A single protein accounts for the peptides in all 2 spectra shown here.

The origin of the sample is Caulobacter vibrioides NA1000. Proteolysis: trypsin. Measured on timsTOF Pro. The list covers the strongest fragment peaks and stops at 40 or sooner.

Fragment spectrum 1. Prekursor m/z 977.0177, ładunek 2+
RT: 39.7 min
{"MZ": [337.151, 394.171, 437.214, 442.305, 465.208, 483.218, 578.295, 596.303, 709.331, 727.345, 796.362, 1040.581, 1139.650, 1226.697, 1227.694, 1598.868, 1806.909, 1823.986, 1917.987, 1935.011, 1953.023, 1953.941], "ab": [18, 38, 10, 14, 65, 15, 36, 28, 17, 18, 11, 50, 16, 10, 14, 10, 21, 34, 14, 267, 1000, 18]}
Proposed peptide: EPQGAIMSVGAGEQRPVVK
ID confidence: 99%
Peak labels: 442.305 is y4; 1040.581 is y10; 1139.650 is y11 +V; 1226.697 is y12 +S; 1598.868 is y16; 1823.986 is y18 +PQ; 483.218 is b5; 596.303 is b6 +I; 727.345 is b7 +M; 1806.909 is b18; 337.151 is b3-H2O; 394.171 is b4-H2O; 465.208 is b5-H2O; 578.295 is b6-H2O; 709.331 is b7-H2O; 796.362 is b8-H2O; 1953.023 is p; 1227.694 is y12+i

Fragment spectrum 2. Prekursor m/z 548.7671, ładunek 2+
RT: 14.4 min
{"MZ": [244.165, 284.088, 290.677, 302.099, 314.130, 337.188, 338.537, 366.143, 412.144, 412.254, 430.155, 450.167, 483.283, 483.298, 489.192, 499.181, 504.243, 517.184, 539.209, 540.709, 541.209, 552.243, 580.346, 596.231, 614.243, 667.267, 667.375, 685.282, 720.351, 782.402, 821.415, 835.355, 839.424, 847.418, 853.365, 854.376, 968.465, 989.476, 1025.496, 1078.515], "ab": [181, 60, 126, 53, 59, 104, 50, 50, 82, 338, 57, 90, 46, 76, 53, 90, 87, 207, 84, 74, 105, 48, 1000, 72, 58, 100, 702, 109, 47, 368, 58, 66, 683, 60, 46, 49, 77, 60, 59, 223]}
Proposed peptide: AGEGDSPAPAPK
ID confidence: 99%
Peak labels: 244.165 is y2 +PK; 412.254 is y4 +PA; 483.298 is y5 +A; 580.346 is y6 +P; 290.677 is y6^2; 667.375 is y7 +S; 782.402 is y8 +D; 839.424 is y9 +G; 968.465 is y10 +E; 1025.496 is y11 +G; 430.155 is b5; 517.184 is b6 +S; 614.243 is b7 +P; 685.282 is b8 +A; 853.365 is b10 +PA; 821.415 is y9-H2O; 504.243 is y11-H2O^2; 412.144 is b5-H2O; 499.181 is b6-H2O; 596.231 is b7-H2O; 667.267 is b8-H2O; 835.355 is b10-H2O; 489.192 is a6; 284.088 is internal EGD-H2O; 302.099 is internal EGD; 337.188 is internal PAPA

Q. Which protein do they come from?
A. Acetyltransferase component of pyruvate dehydrogenase complex (CCNA_01803, A0A0H3C893).

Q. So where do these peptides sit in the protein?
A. AGEGDSPAPAPK (78-89), EPQGAIMSVGAGEQRPVVK (365-383).

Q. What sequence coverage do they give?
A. 31 of 428 amino acid residues (7%).